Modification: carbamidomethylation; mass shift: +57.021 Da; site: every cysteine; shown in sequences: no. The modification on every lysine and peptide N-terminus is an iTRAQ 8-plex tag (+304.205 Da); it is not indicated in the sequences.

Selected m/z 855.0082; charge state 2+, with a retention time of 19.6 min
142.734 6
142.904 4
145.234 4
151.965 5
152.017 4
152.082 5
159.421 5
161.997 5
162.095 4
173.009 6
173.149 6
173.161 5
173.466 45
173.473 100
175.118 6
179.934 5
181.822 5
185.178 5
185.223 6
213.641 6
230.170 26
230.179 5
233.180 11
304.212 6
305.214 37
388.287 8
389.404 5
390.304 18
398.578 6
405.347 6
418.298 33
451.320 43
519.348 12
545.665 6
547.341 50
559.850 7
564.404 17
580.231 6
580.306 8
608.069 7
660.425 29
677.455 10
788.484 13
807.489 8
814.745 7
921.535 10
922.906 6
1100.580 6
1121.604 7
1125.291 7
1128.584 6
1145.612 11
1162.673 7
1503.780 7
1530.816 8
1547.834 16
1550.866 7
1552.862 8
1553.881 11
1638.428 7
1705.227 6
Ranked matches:
1. LELQNNELK: 0.99
Modified residues: only the fixed ones
Formula: C61[13C]14H129N19[15N]2O23
Precursor error: +2.2 ppm
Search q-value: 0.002
From protein: rRNA-processing protein EFG1 (EFG1, Q3E705)
Position in protein: 64-72
Protein's organism: Saccharomyces cerevisiae
Measured neutral mass: 1708.002 Da
Residues whose order the peaks leave open: N6-E7
Annotated peaks: {"305.214": "intact tag", "390.304": "a1", "418.298": "b1", "451.320": "y1", "519.348": "a2", "547.341": "b2", "564.404": "y2", "660.425": "b3", "788.484": "b4", "807.489": "y4", "921.535": "y5", "1128.584": "b7-NH3", "1145.612": "b7", "1162.673": "y7"}

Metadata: The sample was prepared from Saccharomyces cerevisiae. Digestion enzyme: trypsin. Fragmentation | HCD.